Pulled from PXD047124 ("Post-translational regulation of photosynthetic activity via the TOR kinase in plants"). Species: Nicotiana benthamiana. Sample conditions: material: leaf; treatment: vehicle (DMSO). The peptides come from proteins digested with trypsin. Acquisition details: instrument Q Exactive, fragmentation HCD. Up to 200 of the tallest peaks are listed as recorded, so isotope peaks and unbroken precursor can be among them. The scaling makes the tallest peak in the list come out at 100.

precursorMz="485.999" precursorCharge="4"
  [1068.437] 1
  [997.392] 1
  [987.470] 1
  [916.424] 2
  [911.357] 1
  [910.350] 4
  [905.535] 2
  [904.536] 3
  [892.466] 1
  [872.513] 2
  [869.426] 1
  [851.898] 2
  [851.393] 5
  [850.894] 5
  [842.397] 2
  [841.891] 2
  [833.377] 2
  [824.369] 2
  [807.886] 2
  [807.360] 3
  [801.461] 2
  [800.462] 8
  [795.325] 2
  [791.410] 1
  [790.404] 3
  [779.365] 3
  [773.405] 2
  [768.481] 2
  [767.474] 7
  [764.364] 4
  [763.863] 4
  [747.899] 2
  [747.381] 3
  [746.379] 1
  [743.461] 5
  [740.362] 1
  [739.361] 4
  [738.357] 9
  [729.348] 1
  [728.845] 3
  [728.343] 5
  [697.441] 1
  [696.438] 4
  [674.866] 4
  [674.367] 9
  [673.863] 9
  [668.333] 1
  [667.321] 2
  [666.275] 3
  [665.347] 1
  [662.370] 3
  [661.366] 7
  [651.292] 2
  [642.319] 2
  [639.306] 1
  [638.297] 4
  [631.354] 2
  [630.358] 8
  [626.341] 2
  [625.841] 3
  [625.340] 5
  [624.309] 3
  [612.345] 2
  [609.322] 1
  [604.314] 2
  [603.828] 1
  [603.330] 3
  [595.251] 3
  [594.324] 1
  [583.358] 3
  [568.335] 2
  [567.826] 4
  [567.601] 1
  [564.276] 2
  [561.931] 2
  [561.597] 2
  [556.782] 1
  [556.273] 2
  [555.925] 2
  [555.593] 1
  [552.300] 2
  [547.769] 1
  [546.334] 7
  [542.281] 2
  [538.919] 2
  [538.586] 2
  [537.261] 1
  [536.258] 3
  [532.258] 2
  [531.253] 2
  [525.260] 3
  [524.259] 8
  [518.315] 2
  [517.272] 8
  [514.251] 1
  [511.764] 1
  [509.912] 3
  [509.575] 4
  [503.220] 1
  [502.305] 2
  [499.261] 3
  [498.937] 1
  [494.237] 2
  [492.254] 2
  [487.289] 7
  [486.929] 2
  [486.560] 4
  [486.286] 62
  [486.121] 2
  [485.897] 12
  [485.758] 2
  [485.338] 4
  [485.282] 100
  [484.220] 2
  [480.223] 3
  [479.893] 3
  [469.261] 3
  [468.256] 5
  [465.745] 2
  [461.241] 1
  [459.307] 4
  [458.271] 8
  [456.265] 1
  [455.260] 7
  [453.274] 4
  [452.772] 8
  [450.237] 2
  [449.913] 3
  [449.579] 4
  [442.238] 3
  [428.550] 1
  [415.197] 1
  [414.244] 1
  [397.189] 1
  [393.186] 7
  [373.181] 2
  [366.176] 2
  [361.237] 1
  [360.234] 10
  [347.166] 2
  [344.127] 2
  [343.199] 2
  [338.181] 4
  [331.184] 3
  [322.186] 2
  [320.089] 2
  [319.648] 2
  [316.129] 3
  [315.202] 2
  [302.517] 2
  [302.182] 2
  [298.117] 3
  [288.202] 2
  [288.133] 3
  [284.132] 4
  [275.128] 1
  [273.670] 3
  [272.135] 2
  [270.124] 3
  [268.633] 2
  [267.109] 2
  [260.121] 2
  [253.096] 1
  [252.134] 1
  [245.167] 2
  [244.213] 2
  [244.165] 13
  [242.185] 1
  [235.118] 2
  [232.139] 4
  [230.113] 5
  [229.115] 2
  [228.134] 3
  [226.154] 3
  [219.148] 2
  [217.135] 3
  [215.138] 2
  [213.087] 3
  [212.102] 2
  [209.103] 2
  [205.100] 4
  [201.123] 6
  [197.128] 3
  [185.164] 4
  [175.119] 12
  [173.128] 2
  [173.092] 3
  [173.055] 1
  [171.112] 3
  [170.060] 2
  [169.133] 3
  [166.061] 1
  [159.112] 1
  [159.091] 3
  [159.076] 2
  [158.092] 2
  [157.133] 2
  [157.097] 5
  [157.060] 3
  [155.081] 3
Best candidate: DGM[Oxidation]KFPDMVHALKPNPK, probability 0.99
Modified residues: oxidation on M3; Molecular formula: C86H137N23O24S2; Calculated monoisotopic mass: 1939.9648 Da; Bond coverage: 13 of 16; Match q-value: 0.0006; Precursor neutral mass: 1939.967 Da
Labelled peaks:
* 173.055 = b2
* 226.154 = y2-H2O
* 228.134 = y4^2
* 244.165 = y2
* 245.167 = y2 M+1
* 302.182 = y8^3
* 302.517 = y8^3 M+1
* 320.089 = b3
* 449.579 = y12^3
* 449.913 = y12^3 M+1
* 452.772 = y8^2
* 453.274 = y8^2 M+1
* 455.260 = y4
* 456.265 = y4 M+1
* 502.305 = y9^2
* 531.253 = b5-CH4SO
* 567.826 = y10^2
* 583.358 = y5
* 595.251 = b5
* 609.322 = y16^3
* 625.340 = y11^2
* 625.841 = y11^2 M+1
* 626.341 = y11^2 M+2
* 665.347 = y12-NH3^2
* 673.863 = y12^2
* 674.367 = y12^2 M+1
* 674.866 = y12^2 M+2
* 696.438 = y6
* 697.441 = y6 M+1
* 767.474 = y7
* 768.481 = y7 M+1
* 904.536 = y8
* 905.535 = y8 M+1